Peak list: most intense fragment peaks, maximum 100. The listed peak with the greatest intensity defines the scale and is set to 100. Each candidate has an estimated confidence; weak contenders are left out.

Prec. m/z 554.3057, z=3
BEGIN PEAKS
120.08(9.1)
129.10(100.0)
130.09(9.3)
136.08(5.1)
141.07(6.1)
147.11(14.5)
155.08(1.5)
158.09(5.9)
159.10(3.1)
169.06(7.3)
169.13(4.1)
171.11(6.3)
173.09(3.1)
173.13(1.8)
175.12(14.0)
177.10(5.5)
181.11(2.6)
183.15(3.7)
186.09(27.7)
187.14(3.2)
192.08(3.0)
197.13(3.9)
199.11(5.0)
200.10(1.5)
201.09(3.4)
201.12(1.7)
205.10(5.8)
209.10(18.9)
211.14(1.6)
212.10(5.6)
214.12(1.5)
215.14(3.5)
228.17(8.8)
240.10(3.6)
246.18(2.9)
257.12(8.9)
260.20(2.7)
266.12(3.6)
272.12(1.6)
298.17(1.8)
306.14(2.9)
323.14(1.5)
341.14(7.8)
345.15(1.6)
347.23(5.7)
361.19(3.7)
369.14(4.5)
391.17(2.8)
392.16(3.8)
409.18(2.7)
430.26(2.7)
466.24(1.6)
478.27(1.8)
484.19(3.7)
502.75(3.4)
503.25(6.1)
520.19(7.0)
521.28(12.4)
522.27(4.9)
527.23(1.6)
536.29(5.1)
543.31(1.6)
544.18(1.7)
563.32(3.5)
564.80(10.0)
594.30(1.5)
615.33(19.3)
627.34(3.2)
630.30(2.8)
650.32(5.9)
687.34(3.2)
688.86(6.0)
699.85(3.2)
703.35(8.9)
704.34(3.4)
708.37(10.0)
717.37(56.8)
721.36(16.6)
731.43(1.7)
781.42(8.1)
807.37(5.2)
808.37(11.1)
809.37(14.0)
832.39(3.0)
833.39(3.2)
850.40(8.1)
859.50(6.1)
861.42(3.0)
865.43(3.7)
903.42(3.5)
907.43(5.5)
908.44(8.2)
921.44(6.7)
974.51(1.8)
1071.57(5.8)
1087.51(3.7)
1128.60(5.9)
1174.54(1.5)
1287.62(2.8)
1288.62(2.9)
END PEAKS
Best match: VKGFTGPDQLRDSLK
Assignment confidence: 0.99
Mods: none
Intensity explained: 45%
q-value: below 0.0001
Protein match: Malate dehydrogenase (A0A7M7Q803)
Position in protein: 80-94
Annotation:
* 120.08 = Imm-F
* 129.10 = y1-H2O
* 130.09 = y1-NH3
* 147.11 = y1
* 211.14 = b2-NH3
* 228.17 = b2
* 260.20 = y2
* 306.14 = GFT internal
* 341.14 = PDQ internal
* 347.23 = y3
* 430.26 = y7^2
* 521.28 = y14^3
* 536.29 = y9^2
* 564.80 = y10^2
* 615.33 = y11^2
* 688.86 = y12^2
* 708.37 = y13-H2O^2
* 717.37 = y13^2
* 781.42 = y14^2
* 859.50 = y7
* 1071.57 = y9
* 1128.60 = y10

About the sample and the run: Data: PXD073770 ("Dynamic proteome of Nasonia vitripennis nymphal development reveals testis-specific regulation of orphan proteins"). The sample analysed here came from Nasonia vitripennis. Digestion of the proteins employed trypsin. These spectra were measured on Q Exactive HF.